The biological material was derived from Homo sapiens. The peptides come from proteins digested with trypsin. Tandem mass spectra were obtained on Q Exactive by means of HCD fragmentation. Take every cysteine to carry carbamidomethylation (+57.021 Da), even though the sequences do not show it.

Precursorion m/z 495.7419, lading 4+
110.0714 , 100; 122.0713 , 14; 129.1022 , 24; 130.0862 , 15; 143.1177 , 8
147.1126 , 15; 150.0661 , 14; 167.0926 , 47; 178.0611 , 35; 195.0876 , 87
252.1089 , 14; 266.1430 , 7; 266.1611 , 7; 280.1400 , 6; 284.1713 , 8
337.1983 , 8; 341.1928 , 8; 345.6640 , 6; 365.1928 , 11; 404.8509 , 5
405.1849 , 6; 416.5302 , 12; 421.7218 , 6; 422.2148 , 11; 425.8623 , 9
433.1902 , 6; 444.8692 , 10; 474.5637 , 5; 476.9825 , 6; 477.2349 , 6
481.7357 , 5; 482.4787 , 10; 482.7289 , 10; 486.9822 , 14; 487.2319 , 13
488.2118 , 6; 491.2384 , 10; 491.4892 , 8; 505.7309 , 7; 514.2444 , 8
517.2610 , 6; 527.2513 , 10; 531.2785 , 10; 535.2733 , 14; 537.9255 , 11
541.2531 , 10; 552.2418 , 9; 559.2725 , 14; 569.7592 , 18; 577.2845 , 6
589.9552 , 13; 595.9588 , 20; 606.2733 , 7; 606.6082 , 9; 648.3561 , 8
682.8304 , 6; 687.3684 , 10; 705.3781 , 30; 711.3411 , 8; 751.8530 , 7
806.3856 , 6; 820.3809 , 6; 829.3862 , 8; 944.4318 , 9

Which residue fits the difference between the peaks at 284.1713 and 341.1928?
Peak-to-peak difference 57.0215; matches glycine (G), residue mass 57.0215.

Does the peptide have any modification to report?
Nope.

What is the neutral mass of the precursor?
1978.938 Da, i.e. (m/z − 1.00728) × 4.

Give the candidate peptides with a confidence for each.
  GHGLGHGHEQQHGLGHGHK: confident

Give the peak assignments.
110.0714 Imm-H
129.1022 y1-H2O
130.0862 y1-NH3
147.1126 y1
167.0926 a2
195.0876 b2
252.1089 b3
266.1611 y2-H2O
280.1400 b6(2+)
284.1713 y2
337.1983 a4
341.1928 y3
365.1928 b4
421.7218 y8(2+)
422.2148 b5
425.8623 b12(3+)
444.8692 b13(3+)
474.5637 y13(3+)
477.2349 y9-NH3(2+)
491.2384 precursor-H2O(4+)
491.4892 precursor-NH3(4+)
505.7309 b10(2+)
531.2785 a6
535.2733 y5
559.2725 b6
569.7592 b11(2+)
595.9588 y17(3+)
648.3561 y6
682.8304 y12(2+)
705.3781 y7
711.3411 y13(2+)
751.8530 b15(2+)
820.3809 b16(2+)

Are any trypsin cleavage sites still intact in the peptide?
No site was missed.

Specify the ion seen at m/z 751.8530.
m/z 751.8530, ion b15(2+), the first 15 residues (GHGLGHGHEQQHGLG), charge 2+.

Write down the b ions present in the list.
b2, b3, b4, b5, b6, b10, b11, b12, b13, b15 and b16.